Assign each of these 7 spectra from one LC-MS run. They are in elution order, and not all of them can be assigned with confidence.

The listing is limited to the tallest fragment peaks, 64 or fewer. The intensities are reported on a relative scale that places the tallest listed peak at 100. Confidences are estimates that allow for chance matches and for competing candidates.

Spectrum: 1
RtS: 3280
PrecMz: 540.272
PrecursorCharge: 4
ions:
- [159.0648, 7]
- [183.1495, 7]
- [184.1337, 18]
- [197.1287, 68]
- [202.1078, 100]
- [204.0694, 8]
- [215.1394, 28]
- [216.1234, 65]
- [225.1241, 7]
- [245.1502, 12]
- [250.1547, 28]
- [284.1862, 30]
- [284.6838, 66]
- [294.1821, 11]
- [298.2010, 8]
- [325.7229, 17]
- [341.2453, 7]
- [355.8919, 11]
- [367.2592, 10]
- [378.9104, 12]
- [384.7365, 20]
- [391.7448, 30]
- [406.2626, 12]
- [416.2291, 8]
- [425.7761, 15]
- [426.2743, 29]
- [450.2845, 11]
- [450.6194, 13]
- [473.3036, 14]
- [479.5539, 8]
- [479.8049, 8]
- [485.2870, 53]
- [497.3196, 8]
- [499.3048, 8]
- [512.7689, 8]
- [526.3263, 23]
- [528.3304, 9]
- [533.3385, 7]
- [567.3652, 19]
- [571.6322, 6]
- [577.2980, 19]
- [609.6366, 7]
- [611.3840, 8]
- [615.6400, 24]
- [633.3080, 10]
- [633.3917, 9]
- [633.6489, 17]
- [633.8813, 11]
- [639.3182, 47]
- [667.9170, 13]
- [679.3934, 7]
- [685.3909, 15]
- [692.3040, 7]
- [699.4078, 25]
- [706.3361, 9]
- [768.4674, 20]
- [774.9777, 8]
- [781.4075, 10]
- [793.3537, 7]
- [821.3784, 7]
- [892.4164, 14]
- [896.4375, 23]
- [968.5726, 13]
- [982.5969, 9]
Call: EIADSFRDTVKDTEEKFK [strong]
Molecular formula: C94H148N24O34
Bonds covered: 7 of 17
Measured neutral mass: 2157.059 Da
Ion assignments:
215.1394	a2
225.1241	b2-H2O
294.1821	y2
512.7689	y8²⁺
577.2980	y14³⁺
615.6400	y15³⁺
639.3182	y16³⁺
781.4075	y6
896.4375	y7

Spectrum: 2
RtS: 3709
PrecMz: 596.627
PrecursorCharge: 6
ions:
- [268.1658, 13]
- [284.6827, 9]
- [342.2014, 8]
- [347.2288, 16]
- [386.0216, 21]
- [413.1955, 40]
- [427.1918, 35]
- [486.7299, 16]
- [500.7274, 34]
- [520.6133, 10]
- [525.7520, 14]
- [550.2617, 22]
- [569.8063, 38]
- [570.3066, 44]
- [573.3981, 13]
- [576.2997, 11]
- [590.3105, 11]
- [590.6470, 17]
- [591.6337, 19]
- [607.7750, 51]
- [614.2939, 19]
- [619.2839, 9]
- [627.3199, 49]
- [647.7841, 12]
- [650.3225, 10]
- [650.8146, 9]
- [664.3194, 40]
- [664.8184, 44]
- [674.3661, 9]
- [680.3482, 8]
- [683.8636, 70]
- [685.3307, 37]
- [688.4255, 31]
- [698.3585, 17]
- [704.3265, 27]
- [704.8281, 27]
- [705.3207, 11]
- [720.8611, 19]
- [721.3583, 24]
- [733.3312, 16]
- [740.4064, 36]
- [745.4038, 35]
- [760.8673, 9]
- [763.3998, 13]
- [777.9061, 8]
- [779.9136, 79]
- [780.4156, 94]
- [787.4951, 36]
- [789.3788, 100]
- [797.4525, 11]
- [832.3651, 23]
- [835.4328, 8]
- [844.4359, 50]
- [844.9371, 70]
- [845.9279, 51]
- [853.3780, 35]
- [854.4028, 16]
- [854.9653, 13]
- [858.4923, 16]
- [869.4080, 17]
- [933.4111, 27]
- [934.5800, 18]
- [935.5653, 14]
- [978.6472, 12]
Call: YDTVHGKYDGTVEVDGMDLILDGQRVPTSHTR [weak]
Measured neutral mass: 3573.718 Da
Ion assignments:
413.1955	b11³⁺
569.8063	y10²⁺
570.3066	y10²⁺ isotope
619.2839	b11²⁺
627.3199	y11²⁺
680.3482	y6-H2O
683.8636	y12²⁺
698.3585	y6
733.3312	b13²⁺
740.4064	y13²⁺

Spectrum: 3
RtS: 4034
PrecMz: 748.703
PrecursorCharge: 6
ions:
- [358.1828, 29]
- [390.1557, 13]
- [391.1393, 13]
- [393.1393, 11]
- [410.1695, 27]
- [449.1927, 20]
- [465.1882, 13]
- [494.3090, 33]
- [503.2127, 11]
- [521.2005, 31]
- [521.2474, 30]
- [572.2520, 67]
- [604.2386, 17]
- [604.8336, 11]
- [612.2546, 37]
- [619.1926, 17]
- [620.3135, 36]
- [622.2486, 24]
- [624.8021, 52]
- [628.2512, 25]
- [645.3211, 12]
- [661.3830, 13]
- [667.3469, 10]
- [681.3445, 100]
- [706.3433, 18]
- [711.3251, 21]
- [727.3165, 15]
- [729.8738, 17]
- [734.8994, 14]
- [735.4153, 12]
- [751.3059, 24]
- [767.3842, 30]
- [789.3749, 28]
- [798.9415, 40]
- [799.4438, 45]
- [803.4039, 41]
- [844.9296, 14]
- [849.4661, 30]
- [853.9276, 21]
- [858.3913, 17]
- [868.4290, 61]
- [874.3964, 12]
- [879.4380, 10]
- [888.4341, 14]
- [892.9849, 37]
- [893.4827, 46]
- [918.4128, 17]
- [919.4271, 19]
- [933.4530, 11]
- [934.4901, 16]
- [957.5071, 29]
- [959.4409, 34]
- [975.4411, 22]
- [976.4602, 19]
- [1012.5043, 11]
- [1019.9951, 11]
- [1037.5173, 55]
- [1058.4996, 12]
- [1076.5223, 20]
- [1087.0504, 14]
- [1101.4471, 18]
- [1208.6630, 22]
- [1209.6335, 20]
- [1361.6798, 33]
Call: VPTSHTRNPEEIPFTSTGAEYVC[Carbamidomethyl]ESTGAFLTEEKVQPHLK [strong]
Molecular formula: C197H304N52O66S
Bonds covered: 15 of 39
Measured neutral mass: 4486.174 Da
Ion assignments:
494.3090	y4
604.8336	y10²⁺
624.8021	b11²⁺
661.3830	y11²⁺
681.3445	b12²⁺
729.8738	b13²⁺
798.9415	y14²⁺
799.4438	y14²⁺ isotope
803.4039	b14²⁺
844.9296	b15-H2O²⁺
849.4661	y15²⁺
853.9276	b15²⁺
888.4341	b16-H2O²⁺
892.9849	y16²⁺
893.4827	y16²⁺ isotope
957.5071	y17²⁺
1037.5173	y18²⁺
1076.5223	b20²⁺
1087.0504	y19²⁺
1208.6630	y10
1361.6798	b12

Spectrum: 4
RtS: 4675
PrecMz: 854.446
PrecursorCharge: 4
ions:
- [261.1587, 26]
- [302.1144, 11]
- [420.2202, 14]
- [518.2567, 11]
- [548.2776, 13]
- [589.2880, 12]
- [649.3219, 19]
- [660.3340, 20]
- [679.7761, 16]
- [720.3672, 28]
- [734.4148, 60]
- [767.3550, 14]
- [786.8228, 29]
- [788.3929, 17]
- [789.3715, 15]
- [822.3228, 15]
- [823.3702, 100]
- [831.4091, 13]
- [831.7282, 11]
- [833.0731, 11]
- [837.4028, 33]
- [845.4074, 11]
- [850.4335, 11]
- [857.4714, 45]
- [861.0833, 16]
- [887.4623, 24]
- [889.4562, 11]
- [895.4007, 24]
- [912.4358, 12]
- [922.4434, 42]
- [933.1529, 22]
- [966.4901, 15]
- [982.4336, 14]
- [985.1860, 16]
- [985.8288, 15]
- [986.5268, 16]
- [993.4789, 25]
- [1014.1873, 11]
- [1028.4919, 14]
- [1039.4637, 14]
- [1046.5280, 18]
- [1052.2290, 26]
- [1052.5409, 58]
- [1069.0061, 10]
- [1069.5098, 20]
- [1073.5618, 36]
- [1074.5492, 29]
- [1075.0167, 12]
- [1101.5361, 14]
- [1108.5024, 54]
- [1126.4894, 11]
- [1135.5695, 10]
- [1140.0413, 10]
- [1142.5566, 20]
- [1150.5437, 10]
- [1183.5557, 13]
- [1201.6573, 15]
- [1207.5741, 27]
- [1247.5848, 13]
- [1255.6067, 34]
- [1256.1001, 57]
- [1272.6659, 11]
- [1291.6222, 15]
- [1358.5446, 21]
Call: LFNSGVYSTDKAKFAEAEALAKSVVQAAGAGDAK [strong]
Molecular formula: C151H240N40O50
Bonds covered: 12 of 33
Measured neutral mass: 3413.755 Da
Ion assignments:
261.1587	b2
518.2567	y6
589.2880	y7
660.3340	y8
788.3929	y9
887.4623	y10
933.1529	y28³⁺
966.4901	b28³⁺
985.1860	y30³⁺
986.5268	y11
1014.1873	y31³⁺
1073.5618	y12
1201.6573	y13

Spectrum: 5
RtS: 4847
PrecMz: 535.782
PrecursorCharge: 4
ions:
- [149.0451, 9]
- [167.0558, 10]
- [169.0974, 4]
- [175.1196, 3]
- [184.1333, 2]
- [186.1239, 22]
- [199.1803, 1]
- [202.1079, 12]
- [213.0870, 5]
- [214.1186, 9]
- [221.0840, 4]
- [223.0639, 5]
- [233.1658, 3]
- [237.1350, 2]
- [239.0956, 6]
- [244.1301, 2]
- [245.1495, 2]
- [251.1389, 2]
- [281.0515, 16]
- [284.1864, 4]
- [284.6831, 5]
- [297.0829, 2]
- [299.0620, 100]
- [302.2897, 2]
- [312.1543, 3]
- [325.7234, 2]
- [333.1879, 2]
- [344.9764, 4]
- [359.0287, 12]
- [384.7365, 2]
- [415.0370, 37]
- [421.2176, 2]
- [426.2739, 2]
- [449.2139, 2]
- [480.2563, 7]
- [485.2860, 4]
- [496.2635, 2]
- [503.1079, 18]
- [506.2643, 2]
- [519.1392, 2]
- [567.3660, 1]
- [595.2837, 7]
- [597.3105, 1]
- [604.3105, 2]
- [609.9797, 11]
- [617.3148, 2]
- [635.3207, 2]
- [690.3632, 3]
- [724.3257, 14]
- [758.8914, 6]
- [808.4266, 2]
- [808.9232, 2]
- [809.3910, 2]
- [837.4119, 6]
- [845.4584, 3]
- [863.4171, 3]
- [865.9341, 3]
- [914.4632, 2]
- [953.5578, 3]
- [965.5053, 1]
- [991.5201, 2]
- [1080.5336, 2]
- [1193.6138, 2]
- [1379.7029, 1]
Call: NVVPDVHSVLDKIEDFSAR [very strong]
Molecular formula: C94H150N26O31
Bonds covered: 15 of 18
Measured neutral mass: 2139.099 Da
Ion assignments:
175.1196	y1
186.1239	a2
214.1186	b2
312.1543	int(VPD)
333.1879	y3
449.2139	int(PDVH)
480.2563	y4
506.2643	y13³⁺
595.2837	y5
597.3105	y10²⁺
609.9797	y16³⁺
690.3632	y12²⁺
724.3257	y6
758.8914	y13²⁺
808.4266	y14²⁺
808.9232	y14²⁺ isotope
837.4119	y7
865.9341	y15²⁺
914.4632	y16²⁺
965.5053	y8
1080.5336	y9
1193.6138	y10

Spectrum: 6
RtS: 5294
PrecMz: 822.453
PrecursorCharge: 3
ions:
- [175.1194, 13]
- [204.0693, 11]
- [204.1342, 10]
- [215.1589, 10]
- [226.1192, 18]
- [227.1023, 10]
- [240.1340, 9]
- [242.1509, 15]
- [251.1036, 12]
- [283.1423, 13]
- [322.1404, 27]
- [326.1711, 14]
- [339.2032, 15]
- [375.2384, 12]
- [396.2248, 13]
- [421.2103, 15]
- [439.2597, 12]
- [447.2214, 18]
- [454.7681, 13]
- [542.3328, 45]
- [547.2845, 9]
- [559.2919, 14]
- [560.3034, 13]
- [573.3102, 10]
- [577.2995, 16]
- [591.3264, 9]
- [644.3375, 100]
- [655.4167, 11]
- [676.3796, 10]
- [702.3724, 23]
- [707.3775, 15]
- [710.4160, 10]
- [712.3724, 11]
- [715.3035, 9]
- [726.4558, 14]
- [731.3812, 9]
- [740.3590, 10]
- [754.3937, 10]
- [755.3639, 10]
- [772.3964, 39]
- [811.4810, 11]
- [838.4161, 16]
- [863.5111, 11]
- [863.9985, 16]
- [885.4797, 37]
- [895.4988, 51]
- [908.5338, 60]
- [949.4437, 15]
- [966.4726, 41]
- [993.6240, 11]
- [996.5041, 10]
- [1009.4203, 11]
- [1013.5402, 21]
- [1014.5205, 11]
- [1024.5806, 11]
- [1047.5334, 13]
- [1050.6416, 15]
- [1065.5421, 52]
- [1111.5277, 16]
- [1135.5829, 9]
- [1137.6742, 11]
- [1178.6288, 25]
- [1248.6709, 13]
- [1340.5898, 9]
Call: SYAVVGVPPEVM[Oxidation]GIGPAVAIPAAVGK [strong]
Molecular formula: C113H185N27O32S
Bonds covered: 11 of 25
Measured neutral mass: 2464.337 Da
Ion assignments:
204.1342	y2
226.1192	int(GPA)
240.1340	int(PAA)
251.1036	b2
322.1404	b3
326.1711	int(PEV)
396.2248	int(PAAVG)
421.2103	b4
542.3328	y6
559.2919	b6-H2O
577.2995	b6
655.4167	y7
676.3796	b7
726.4558	y8
895.4988	y19²⁺
993.6240	y11
1050.6416	y12
Probable co-eluting peptide: LAGPQLVQMFIGDGAK, 2+, precursor 822.94. Ions: b3 242.1509, b4 339.2032, y5 447.2214, y6 560.3034, y7 707.3775, y8 838.4161, y9 966.4726, y10 1065.5421, y11 1178.6288

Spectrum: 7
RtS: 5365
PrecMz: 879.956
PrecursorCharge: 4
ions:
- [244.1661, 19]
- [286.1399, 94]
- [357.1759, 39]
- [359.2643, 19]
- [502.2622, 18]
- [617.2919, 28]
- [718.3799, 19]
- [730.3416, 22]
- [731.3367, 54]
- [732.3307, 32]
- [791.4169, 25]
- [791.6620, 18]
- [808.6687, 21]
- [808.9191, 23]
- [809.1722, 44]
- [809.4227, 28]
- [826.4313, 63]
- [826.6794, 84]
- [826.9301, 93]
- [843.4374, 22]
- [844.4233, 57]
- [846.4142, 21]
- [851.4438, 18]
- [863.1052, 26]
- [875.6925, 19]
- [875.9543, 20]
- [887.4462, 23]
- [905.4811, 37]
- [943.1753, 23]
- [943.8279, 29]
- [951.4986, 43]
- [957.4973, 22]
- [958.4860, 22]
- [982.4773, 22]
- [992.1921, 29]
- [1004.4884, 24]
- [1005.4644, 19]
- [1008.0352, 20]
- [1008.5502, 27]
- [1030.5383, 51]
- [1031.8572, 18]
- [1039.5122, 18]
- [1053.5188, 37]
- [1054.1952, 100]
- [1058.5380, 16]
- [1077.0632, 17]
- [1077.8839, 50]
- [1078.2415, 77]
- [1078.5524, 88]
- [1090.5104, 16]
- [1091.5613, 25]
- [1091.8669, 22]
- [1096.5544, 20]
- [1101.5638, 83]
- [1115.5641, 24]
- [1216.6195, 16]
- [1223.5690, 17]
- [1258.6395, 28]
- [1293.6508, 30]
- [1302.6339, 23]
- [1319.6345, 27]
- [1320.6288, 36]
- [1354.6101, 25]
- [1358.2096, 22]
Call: DVAAADFIKAYAEHLKNTGRVELPSWC[Carbamidomethyl]DLVK [strong]
Molecular formula: C158H246N42O47S
Bonds covered: 13 of 30
Measured neutral mass: 3515.795 Da
Ion assignments:
286.1399	b3
357.1759	b4
359.2643	y3
617.2919	y5-NH3
808.6687	y28⁴⁺
808.9191	y28⁴⁺ isotope
809.1722	y28⁴⁺ 2nd isotope
809.4227	y28⁴⁺ 3rd isotope
826.4313	y29⁴⁺
826.6794	y29⁴⁺ isotope
826.9301	y29⁴⁺ 2nd isotope
875.6925	precursor-NH3⁴⁺
887.4462	y15²⁺
905.4811	y23³⁺
943.1753	y24³⁺
951.4986	y16²⁺
992.1921	y25³⁺
1004.4884	y8
1008.0352	y17²⁺
1030.5383	y26³⁺
1053.5188	b28³⁺
1054.1952	y27³⁺
1077.8839	y28³⁺
1101.5638	y29³⁺
1293.6508	y22²⁺

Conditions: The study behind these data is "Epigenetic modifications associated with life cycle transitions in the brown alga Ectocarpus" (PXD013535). Source species: Ectocarpus siliculosus. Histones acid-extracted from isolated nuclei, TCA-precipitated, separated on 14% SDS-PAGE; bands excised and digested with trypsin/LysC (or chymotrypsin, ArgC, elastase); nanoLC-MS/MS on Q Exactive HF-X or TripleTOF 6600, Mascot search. Experimental condition: strain: Ec32; material: histones from isolated nuclei; extract: acid-extracted histones, SDS-PAGE gel band, protease digest. Cleaved with trypsin. Setup: Q Exactive HF-X, HCD.